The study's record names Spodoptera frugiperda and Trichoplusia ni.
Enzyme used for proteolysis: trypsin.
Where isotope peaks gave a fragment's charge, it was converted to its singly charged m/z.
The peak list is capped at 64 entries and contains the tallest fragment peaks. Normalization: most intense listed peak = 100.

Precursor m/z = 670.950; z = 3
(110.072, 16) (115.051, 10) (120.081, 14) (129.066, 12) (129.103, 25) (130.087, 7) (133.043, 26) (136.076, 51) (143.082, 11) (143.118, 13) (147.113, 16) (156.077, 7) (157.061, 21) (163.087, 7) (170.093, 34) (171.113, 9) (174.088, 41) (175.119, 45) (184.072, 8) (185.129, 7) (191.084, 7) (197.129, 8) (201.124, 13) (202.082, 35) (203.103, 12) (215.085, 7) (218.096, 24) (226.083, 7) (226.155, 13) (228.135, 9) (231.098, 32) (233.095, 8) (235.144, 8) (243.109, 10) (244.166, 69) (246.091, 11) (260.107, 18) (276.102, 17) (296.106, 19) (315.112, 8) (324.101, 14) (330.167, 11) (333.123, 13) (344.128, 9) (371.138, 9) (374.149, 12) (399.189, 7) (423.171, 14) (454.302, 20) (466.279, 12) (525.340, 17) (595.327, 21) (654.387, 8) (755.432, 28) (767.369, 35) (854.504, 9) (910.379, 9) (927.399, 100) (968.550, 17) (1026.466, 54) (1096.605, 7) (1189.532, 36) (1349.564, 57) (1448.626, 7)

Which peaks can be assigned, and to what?
y1 175.119, y3 466.279, y4 595.327, y6 767.369, y7 927.399, y8 1026.466, y9 1189.532, y10 1349.564, y11 1448.626, b2 202.082, b3 333.123, y7-NH3 910.379, b2-H2O 184.072, b3-H2O 315.112, a2 174.088, internal TE-CO 203.103, internal MT-H2O 215.085, internal TE 231.098, internal MT 233.095, internal VC(cam) 260.107, internal C(cam)Y-CO 296.106, internal C(cam)Y 324.101, internal TEV 330.167, internal VC(cam)Y 423.171, Imm-C(cam) 133.043, Imm-Y 136.076

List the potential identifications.
NSMTEVC(cam)YVC(cam)GDEYKR (confident)

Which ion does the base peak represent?
The m/z 927.399 peak is y7, meaning the last 7 residues (CGDEYKR), charge 1+.

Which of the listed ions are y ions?
y1, y3, y4, y6, y7, y8, y9, y10 and y11.